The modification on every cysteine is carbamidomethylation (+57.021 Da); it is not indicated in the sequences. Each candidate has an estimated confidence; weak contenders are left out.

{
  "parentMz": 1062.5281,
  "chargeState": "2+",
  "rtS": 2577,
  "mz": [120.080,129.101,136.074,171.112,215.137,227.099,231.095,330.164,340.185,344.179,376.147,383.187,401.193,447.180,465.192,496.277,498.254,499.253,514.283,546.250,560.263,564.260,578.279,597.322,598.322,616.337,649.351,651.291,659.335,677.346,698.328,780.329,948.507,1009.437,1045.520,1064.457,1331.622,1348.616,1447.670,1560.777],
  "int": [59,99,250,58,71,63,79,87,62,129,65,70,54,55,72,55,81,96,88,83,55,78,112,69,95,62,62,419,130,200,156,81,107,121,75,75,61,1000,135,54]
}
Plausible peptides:
  VAYTELVPEITQEPDYEK [good]
Modified residues: none
Error: +5.0 ppm
Order not fixed by the main ion series: V1-A2, Y3-E5, P8-I10, T11-Q12, P14-K18
Peaks accounted for: 651.291 is y5, 780.329 is y6, 1009.437 is y8, 1348.616 is y11, 1447.670 is y12, 1560.777 is y13, 171.112 is b2, 564.260 is b5, 677.346 is b6, 129.101 is y1-H2O, 546.250 is b5-H2O, 659.335 is b6-H2O, 649.351 is a6, 215.137 is int(IT), 227.099 is int(PE), 231.095 is int(TE), 340.185 is int(PEI), 344.179 is int(TEL), 376.147 is int(PDY), 465.192 is int(AYTE), 698.328 is int(PEITQE), 136.074 is imm(Y)

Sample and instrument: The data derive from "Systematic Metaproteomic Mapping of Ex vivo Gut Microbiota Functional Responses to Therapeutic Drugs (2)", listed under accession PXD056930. Sample conditions: organism: human gut metagenome; material: feces (ex vivo cultured gut microbiota). The peptides come from proteins digested with trypsin. Fragmentation was carried out by HCD, with Orbitrap Exploris 480 as the instrument.